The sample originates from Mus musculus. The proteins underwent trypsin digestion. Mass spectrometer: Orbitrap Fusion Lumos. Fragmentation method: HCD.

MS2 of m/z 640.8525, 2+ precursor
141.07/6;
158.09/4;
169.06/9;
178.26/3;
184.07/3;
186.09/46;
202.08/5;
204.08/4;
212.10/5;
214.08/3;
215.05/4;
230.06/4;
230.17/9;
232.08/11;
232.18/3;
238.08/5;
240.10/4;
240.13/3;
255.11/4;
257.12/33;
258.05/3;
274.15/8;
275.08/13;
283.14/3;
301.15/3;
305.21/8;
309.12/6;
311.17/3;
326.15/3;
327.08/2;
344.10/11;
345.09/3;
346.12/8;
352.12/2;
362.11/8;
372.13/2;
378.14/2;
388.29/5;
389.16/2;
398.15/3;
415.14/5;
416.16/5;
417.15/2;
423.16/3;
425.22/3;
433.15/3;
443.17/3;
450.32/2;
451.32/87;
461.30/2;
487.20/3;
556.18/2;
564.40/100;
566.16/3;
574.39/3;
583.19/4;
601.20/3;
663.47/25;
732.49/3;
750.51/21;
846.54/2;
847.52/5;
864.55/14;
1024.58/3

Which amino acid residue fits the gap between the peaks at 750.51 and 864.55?
The gap is 114.04, which matches asparagine (N), residue mass 114.04.

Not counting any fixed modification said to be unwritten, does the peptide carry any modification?
Yes, namely carbamidomethylation on C4 and a TMTpro tag on K9.

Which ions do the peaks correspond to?
y_1+ +K(tmtpro) at 451.32 | y_2+ +I at 564.40 | y_3+ +V at 663.47 | y_4+ +S at 750.51 | y_5+ +N at 864.55 | y_6+ +C(cam) at 1024.58 | b_2+ +AN at 186.09 | b_3+ +A at 257.12 | b_4+ +C(cam) at 417.15 | y_4-H2O+ at 732.49 | y_5-H2O+ at 846.54 | y_5-NH3+ at 847.52 | b_2-NH3+ at 169.06 | b_3-NH3+ at 240.10 | b_6-NH3+ at 601.20 | a_2+ at 158.09 | a_4+ at 389.16 | int NS-H2O at 184.07 | int NS at 202.08 | int AC(cam)-CO at 204.08 | int AC(cam) at 232.08 | int C(cam)N at 275.08 | int NSV-H2O at 283.14 | int NSV at 301.15 | int C(cam)NS-H2O at 344.10 | int NAC(cam) at 346.12 | int C(cam)NS at 362.11 | int AC(cam)NS at 433.15 | tag ion at 305.21

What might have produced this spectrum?
#1 ANAC(cam)NSVIK(tmtpro), 99%

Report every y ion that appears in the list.
y1, y2, y3, y4, y5 and y6.

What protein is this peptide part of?
Sarcoplasmic/endoplasmic reticulum calcium ATPase 2 (Atp2a2, O55143), residues 468 to 476.